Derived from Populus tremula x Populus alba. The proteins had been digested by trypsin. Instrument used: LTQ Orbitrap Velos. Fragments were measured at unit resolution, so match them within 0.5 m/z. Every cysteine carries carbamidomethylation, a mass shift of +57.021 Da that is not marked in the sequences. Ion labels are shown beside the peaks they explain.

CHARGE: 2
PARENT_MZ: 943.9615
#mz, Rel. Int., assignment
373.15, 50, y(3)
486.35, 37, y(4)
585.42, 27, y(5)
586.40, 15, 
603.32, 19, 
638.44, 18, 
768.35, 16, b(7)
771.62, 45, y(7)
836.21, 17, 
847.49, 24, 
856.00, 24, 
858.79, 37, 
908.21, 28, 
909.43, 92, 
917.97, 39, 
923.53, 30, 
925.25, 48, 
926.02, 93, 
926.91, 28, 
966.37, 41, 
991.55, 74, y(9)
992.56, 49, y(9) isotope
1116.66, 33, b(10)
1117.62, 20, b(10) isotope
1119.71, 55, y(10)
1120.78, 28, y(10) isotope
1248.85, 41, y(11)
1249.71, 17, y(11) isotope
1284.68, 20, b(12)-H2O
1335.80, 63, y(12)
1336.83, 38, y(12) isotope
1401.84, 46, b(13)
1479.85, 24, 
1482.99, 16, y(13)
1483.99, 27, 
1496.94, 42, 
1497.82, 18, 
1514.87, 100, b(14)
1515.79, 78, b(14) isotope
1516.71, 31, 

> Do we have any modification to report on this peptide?
The answer is no.

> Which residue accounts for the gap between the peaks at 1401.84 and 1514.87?
Difference 113.03, in line with leucine or isoleucine (L/I) (residue mass 113.08).

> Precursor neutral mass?
In daltons, 1885.908, from (m/z − 1.00728) × 2.

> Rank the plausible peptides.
{"AGEFFSEQGYSVVLPEK": 0.99}

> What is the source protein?
Long-chain-fatty-acid--CoA ligase (POPTR_010G090200, A0A2K1YR79, Populus trichocarpa), residues 41 to 57; number of other genes with the same peptide: 3.

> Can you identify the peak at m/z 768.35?
The annotation at m/z 768.35 is b(7), which stands for the first 7 residues (AGEFFSE), charge 1+.